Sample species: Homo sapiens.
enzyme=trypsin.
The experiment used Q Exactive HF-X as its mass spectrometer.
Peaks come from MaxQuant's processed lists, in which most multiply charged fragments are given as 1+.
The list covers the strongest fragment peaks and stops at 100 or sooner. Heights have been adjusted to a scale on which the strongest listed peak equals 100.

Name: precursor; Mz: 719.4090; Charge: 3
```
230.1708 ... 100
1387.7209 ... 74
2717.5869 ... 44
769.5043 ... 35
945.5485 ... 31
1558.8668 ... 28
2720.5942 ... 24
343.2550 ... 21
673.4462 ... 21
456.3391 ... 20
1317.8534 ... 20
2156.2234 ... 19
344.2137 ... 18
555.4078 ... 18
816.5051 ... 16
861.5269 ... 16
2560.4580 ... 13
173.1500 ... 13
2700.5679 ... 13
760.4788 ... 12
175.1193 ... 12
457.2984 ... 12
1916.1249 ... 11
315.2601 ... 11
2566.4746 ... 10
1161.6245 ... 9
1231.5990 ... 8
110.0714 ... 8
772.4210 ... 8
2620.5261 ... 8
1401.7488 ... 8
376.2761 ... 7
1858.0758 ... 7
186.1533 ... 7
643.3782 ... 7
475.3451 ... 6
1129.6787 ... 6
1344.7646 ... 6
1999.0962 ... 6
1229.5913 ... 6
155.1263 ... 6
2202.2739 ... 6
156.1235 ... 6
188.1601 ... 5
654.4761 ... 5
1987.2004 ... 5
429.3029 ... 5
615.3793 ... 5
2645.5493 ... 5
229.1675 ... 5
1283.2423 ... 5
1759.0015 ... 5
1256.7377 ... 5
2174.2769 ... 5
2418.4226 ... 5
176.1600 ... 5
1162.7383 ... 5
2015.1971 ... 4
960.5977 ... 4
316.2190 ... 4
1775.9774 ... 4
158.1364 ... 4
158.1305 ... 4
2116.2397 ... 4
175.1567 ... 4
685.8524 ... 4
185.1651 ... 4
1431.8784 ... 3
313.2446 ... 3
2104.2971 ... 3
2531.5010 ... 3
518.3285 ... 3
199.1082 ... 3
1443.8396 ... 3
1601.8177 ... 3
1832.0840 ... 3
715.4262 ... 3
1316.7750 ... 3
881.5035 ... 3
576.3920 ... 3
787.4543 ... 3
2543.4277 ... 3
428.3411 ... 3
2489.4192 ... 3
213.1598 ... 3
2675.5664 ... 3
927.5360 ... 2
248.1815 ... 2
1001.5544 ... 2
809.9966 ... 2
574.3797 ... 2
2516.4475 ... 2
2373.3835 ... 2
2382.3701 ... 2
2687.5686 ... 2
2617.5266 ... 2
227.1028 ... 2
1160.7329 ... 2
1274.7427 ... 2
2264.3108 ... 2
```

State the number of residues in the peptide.
Peptide length = 14 residues.

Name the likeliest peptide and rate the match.
[TMT6plex]-LLVVDPETDEHFK[TMT6plex]R
ID confidence: confident, 99%

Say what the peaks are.
- immonium H, 110.0714
- y1, 175.1193
- whole tag, 230.1708
- a1, 315.2601
- b1, 343.2550
- a2, 428.3411
- b2, 456.3391
- b3, 555.4078
- b4, 654.4761
- y9-NH3++, 685.8524
- b5, 769.5043
- y4, 816.5051
- y5-H2O, 927.5360
- y5, 945.5485
- y7, 1161.6245
- y9, 1387.7209
- y11, 1601.8177
- prec, 2156.2234

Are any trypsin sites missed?
Cleavage was missed after K13, for a total of 1.

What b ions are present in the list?
b1, b2, b3, b4 and b5.